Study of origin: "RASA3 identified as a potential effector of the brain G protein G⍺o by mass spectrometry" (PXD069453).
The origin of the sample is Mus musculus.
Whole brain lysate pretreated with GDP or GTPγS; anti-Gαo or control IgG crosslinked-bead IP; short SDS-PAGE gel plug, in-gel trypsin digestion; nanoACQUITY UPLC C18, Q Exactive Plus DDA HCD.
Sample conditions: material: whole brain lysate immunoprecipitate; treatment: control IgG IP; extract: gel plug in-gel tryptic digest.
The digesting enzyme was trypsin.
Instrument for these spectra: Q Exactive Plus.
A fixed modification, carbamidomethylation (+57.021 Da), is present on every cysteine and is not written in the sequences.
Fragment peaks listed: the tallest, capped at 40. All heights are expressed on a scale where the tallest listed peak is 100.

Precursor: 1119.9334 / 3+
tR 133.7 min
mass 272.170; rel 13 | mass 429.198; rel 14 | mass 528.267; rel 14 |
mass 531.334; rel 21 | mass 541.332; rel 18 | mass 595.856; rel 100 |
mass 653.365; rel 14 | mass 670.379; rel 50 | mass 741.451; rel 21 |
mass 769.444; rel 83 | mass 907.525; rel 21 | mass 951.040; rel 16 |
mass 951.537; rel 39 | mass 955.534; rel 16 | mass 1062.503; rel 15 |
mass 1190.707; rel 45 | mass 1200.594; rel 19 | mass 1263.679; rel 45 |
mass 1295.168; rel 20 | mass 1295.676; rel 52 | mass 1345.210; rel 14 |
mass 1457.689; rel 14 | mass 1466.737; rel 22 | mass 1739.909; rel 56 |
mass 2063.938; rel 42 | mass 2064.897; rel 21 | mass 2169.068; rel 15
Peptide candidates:
* KIGELEVGQM(+15.99)ENISPGQIIDEPIRPVNIPR (confidence 90%)
Mods: oxidation on M10
Elemental formula: C146H245N41O47S
Intensity explained: 59%
Bond coverage: 9 of 29
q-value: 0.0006
Source protein: Unconventional myosin-Va (Myo5a, Q99104)
Neutral mass: 3356.778 Da
Order not fixed by the main ion series: K1-L5, G8-I13, P15-I19, P22-I28, P29-R30
Peaks accounted for:
y2: 272.170
y9++: 531.334
y10: 1190.707
y10++: 595.856
y11++: 653.365
y16++: 907.525
y17++: 951.040
y23++: 1295.168
b5: 541.332
b6: 670.379
b7: 769.444
a7: 741.451
internal GELE: 429.198
y23++ 13C: 1295.676